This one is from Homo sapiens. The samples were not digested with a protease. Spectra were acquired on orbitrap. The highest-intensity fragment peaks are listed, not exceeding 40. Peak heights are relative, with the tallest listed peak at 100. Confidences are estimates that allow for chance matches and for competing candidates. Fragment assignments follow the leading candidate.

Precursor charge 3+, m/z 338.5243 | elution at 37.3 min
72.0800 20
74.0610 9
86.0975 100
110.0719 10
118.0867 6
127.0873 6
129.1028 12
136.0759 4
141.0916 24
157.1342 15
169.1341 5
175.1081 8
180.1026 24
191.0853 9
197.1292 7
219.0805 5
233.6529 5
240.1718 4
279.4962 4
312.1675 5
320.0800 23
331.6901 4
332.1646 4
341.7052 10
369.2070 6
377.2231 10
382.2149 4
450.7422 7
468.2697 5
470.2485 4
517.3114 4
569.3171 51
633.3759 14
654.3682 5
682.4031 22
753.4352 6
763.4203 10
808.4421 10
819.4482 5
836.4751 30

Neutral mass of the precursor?
(m/z − 1.00728) × 3 = 1012.551 Da.

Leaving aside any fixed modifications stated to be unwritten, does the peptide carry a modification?
Yes. To be listed: oxidation on M2.

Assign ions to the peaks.
ion	m/z
y1 +V	118.0867
y2 +G	175.1081
y3 +H	312.1675
y4 +R	468.2697
y5 +T	569.3171
y6 +I	682.4031
y6^2	341.7052
y7 +A	753.4352
y7^2	377.2231
y8^2 +M[Oxidation]	450.7422
b3 +LM[Oxidation]A	332.1646
y8-64	836.4751
b2-64	197.1292
M[Oxidation]A-28 internal	191.0853
M[Oxidation]A internal	219.0805
immonium V	72.0800
immonium T	74.0610
immonium L/I	86.0975
immonium H	110.0719

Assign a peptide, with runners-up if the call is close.
LM[Oxidation]AITRHGV [confident, 99%]

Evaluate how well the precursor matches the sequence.
Referenced to the computed m/z of 338.5235, the error is +2.3 ppm.

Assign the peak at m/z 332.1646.
m/z 332.1646 = b3; the first 3 residues (LMA), charge 1+.